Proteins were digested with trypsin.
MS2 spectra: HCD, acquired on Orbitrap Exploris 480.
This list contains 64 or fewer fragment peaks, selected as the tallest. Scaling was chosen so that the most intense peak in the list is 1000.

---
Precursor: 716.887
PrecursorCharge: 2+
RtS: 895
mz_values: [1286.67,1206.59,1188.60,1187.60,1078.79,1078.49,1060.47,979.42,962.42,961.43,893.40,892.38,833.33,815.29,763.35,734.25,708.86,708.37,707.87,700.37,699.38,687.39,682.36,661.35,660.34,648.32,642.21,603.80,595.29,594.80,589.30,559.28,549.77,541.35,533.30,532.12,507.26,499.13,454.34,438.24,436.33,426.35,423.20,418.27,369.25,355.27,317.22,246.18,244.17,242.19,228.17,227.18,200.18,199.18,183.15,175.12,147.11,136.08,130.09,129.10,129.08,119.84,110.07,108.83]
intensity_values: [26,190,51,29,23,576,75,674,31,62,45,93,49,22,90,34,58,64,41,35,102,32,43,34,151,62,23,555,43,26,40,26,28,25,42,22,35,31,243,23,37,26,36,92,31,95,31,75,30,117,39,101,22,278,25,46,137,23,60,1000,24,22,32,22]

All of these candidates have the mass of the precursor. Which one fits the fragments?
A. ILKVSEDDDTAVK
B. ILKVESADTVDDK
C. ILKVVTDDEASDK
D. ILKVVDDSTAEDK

ILKVSEDDDTAVK, choice A. Compare the matched b and y ions: 17 for A, 11 for B, 10 for C and 10 for D.

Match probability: 99%
Marked peaks:
| m/z | ion |
|---|---|
| 129.10 | y1-H2O |
| 130.09 | y1-NH3 |
| 147.11 | y1 |
| 199.18 | a2 |
| 200.18 | a2 isotope |
| 227.18 | b2 |
| 228.17 | y2-H2O |
| 242.19 | int. LK |
| 246.18 | y2 |
| 317.22 | y3 |
| 355.27 | b3 |
| 418.27 | y4 |
| 426.35 | a4 |
| 436.33 | b4-H2O |
| 454.34 | b4 |
| 533.30 | y5 |
| 549.77 | b10-H2O++ |
| 594.80 | y11-H2O++ |
| 595.29 | y11-NH3++ |
| 603.80 | y11++ |
| 648.32 | y6 |
| 660.34 | y12++ |
| 707.87 | precursor-H2O++ |
| 708.37 | precursor-NH3++ |
| 763.35 | y7 |
| 892.38 | y8 |
| 961.43 | y9-H2O |
| 979.42 | y9 |
| 1060.47 | y10-H2O |
| 1078.49 | y10 |
| 1187.60 | b11 |
| 1188.60 | y11-H2O |
| 1206.59 | y11 |